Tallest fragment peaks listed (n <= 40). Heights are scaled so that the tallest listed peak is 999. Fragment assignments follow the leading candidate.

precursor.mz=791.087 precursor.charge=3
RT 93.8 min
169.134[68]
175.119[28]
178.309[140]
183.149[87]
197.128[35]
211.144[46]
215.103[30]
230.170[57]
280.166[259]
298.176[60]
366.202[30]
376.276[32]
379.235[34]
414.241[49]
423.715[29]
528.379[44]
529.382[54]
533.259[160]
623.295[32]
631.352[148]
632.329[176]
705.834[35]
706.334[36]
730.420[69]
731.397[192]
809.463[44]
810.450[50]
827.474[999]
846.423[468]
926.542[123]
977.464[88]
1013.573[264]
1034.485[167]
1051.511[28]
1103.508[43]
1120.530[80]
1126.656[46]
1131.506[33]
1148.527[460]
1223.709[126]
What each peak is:
827.474: y9
846.423: b6
1148.527: b9
1013.573: y11
280.166: int PLS-H2O
731.397: b5
632.329: b4
1034.485: b8
533.259: b3
631.352: y7
1223.709: y13
926.542: y10
977.464: b7
183.149: int PL-CO
1120.530: a9
730.420: y8
169.134: int VP-CO
298.176: int PLS
230.170: cleaved tag
810.450: y9-NH3
414.241: y9++
1126.656: y12
211.144: int PL
809.463: y9-H2O
197.128: int VP
1131.506: b9-NH3
215.103: int DV
175.119: y1
Best candidate: (+229.16)-GMDVVDMGNPLSVPVGGATLGR (prob. 99%)
Formula: C98[13C]4H172N27[15N]O32S2
Calculated monoisotopic mass: 2370.2238 Da
Intensity explained: 89%
Cleavages seen: 14 of 21
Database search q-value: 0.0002
Taxon: Arabidopsis thaliana
Neutral mass: 2370.239 Da

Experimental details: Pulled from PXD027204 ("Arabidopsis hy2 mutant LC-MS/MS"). Species of origin: Arabidopsis thaliana. The study asks how the phytochromobilin synthase gene HY2 takes part in the salt stress response of Arabidopsis. Seedlings of wild type (Col-4) and the hy2 mutant were treated with 200 mM NaCl or water (mock) for 5 h. Proteins were compared by TMT6-labelled quantitative proteomics with peptide pre-fractionation. Proteins were cut into peptides with trypsin. Instrument: Orbitrap Fusion Lumos, HCD.